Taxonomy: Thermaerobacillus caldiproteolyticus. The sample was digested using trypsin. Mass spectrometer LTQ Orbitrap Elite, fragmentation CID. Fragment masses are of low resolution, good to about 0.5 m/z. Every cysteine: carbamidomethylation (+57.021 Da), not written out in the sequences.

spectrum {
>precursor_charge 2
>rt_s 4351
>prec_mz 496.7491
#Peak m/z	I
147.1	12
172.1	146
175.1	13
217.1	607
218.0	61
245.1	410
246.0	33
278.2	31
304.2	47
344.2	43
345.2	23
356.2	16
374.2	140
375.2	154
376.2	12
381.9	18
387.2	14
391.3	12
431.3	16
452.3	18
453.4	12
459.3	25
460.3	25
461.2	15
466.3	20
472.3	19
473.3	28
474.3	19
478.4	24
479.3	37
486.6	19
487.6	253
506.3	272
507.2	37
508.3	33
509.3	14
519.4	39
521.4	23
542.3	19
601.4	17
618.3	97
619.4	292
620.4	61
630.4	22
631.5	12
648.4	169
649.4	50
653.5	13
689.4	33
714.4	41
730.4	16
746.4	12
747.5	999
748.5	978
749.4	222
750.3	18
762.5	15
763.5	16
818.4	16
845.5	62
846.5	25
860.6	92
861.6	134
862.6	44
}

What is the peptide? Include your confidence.
MLELMAER [very strong]

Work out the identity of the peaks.
a2 217.1 | b2 245.1 | y2 304.2 | b3 374.2 | y3 375.2 | y3 isotope 376.2 | a4 459.3 | precursor-H2O++ 487.6 | y4 506.3 | y4 isotope 507.2 | b5 618.3 | y5 619.4 | y5 isotope 620.4 | b6 689.4 | y7 861.6 | y7 isotope 862.6

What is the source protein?
DegV family protein with EDD domain (HNR31_001663, A0A7V9Z6C9), residues 215 to 222.

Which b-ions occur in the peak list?
b2, b3, b5 and b6.